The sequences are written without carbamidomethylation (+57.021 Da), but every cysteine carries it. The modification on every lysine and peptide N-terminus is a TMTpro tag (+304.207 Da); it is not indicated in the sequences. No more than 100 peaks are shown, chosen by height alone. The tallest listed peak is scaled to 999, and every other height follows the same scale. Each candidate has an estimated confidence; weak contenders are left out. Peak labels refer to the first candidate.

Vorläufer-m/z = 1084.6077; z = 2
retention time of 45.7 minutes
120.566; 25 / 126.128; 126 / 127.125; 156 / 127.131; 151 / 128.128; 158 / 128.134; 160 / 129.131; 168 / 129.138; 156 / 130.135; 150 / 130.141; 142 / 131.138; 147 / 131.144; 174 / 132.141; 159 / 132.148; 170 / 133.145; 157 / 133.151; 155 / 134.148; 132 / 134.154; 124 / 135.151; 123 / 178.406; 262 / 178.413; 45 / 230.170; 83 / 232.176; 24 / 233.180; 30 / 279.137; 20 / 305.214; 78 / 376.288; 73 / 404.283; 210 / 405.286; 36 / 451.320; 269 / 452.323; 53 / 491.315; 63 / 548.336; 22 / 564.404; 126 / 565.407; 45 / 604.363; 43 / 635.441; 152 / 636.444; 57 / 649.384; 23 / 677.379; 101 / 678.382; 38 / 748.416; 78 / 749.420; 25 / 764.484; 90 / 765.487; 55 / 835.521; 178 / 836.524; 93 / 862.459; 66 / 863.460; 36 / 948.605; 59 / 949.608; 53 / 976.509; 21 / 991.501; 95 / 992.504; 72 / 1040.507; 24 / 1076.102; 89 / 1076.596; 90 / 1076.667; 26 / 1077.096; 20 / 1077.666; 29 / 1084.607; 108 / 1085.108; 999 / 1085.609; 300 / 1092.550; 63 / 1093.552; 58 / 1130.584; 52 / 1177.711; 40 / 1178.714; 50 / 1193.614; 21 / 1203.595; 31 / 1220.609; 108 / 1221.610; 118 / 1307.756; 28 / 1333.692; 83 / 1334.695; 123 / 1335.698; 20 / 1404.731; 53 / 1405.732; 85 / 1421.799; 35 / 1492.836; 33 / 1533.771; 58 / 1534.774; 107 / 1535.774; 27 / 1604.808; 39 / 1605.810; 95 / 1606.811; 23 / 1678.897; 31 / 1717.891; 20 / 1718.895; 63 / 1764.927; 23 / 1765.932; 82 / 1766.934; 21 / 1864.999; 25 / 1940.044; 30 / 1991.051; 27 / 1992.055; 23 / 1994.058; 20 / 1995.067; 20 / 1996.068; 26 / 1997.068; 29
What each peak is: 126.128 [reporter]; 127.125 [reporter]; 127.131 [reporter]; 128.128 [reporter]; 128.134 [reporter]; 129.131 [reporter]; 129.138 [reporter]; 130.135 [reporter]; 130.141 [reporter]; 131.138 [reporter]; 131.144 [reporter]; 132.141 [reporter]; 132.148 [reporter]; 133.145 [reporter]; 133.151 [reporter]; 134.148 [reporter]; 134.154 [reporter]; 135.151 [reporter]; 305.214 [cleaved tag]; 376.288 [a1]; 404.283 [b1]; 405.286 [b1 isotope]; 451.320 [y1]; 452.323 [y1 isotope]; 491.315 [b2]; 548.336 [b3]; 564.404 [y2]; 565.407 [y2 isotope]; 635.441 [y3]; 636.444 [y3 isotope]; 649.384 [a4]; 677.379 [b4]; 678.382 [b4 isotope]; 748.416 [b5]; 749.420 [b5 isotope]; 764.484 [y4]; 765.487 [y4 isotope]; 835.521 [y5]; 836.524 [y5 isotope]; 862.459 [b6]; 863.460 [b6 isotope]; 948.605 [y6]; 949.608 [y6 isotope]; 991.501 [b7]; 992.504 [b7 isotope]; 1076.102 [parent-NH3++]; 1076.596 [parent-NH3++ isotope]; 1076.667 [y7]; 1077.096 [parent-NH3++ 2nd isotope]; 1077.666 [y7 isotope]; 1084.607 [parent++]; 1092.550 [b8]; 1093.552 [b8 isotope]; 1177.711 [y8]; 1178.714 [y8 isotope]; 1220.609 [b9]; 1221.610 [b9 isotope]; 1333.692 [b10]; 1334.695 [b10 isotope]; 1335.698 [b10 2nd isotope]; 1404.731 [b11]; 1405.732 [b11 isotope]; 1533.771 [b12]; 1534.774 [b12 isotope]; 1535.774 [b12 2nd isotope]; 1604.808 [b13]; 1717.891 [b14]; 1764.927 [y14]
Call: VSGEANETQIAEALK [0.99]
Mods: only the fixed ones
Molecular formula: C81[13C]14H160N20[15N]4O32
Theoretical neutral mass: 2167.1982 Da
Matched intensity: 71%
Backbone bonds with an ion: 14 of 14
Source protein: Protein zyg-11 homolog B (ZYG11B, Q9C0D3)
Residues: 318-332
Measured neutral mass: 2167.201 Da
Order not fixed by the main ion series: none

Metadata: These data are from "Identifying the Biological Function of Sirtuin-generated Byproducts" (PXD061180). The sample is from Homo sapiens. Experimental condition: strain: HCT116; material: cell lysate; extract: soluble fraction after 48-58 °C heat gradient; multiplexed treatments: water control, O-acetyl-ADP-ribose, ADP-ribose, nicotinamide, NAD, AMP (1 mM each). Protease: trypsin. Run on Orbitrap Fusion Lumos, fragmented with HCD.